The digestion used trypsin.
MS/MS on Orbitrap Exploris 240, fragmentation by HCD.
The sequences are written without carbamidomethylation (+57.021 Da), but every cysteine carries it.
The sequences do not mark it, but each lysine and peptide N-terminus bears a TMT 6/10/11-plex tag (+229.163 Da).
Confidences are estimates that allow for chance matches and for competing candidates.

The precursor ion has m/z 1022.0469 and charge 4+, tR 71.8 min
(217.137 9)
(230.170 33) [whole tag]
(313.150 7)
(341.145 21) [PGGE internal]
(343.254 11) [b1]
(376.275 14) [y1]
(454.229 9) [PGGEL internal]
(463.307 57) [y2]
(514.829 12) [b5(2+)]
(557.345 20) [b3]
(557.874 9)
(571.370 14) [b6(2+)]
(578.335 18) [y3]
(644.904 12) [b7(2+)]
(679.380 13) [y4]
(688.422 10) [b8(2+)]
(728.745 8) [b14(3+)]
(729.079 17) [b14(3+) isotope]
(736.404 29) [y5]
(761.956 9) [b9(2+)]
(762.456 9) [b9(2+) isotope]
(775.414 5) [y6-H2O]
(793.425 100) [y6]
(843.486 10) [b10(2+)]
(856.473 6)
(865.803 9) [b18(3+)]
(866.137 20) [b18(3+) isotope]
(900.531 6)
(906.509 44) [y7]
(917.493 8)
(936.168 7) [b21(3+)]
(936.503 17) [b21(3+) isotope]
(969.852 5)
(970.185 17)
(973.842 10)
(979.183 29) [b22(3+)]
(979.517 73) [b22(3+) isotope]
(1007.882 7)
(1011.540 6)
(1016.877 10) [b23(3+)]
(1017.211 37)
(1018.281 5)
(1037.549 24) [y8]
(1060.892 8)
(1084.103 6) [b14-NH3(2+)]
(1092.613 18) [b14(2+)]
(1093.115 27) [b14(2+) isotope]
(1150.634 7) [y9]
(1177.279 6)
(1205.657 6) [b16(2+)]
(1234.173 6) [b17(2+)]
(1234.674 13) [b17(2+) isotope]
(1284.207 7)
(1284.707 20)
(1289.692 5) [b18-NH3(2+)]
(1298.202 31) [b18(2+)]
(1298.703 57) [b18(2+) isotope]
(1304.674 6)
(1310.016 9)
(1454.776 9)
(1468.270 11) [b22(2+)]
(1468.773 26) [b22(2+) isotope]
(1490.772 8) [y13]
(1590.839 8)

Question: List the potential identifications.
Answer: LVDKNIFSFYLNRDPEGQPGGELMLGGTDSK 99%

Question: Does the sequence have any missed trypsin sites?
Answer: 2, C-terminal to K4 and R13.

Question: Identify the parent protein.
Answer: Cathepsin D (Ctsd, P18242), residues 221 to 251 (other genes whose proteins hold it: 1).